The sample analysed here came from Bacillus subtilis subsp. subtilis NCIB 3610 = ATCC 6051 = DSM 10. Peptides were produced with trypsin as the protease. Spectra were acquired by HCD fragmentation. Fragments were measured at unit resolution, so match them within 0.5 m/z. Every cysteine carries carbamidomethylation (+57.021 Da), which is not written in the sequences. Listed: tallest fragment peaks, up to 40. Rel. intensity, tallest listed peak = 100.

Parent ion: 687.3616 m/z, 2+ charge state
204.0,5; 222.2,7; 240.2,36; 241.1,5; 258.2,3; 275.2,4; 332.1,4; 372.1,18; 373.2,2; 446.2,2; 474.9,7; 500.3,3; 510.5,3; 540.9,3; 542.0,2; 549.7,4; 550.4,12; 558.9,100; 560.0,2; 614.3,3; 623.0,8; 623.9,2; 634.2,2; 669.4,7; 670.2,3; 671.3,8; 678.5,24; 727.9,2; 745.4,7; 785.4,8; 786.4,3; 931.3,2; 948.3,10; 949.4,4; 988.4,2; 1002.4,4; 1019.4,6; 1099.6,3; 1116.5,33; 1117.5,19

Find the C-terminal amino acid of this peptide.
K (lysine).

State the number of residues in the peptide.
Number of residues: 13.

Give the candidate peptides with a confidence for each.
{"EKPAYNGNKPAGK": 0.99}

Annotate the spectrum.
y11^2 = 558.9; b2-H2O = 240.2; y11 = 1116.5; prec-H2O^2 = 678.5; y11 M+1 = 1117.5; y4 = 372.1; b10^2 = 550.4; y9 = 948.3; y7 = 671.3; y12^2 = 623.0; y8 = 785.4; y9^2 = 474.9; y10 = 1019.4; y2 = 204.0; y9 M+1 = 949.4; y3 = 275.2; y6 = 614.3; y8 M+1 = 786.4; y5 = 500.3; y4 M+1 = 373.2; y9-NH3 = 931.3

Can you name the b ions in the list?
b10.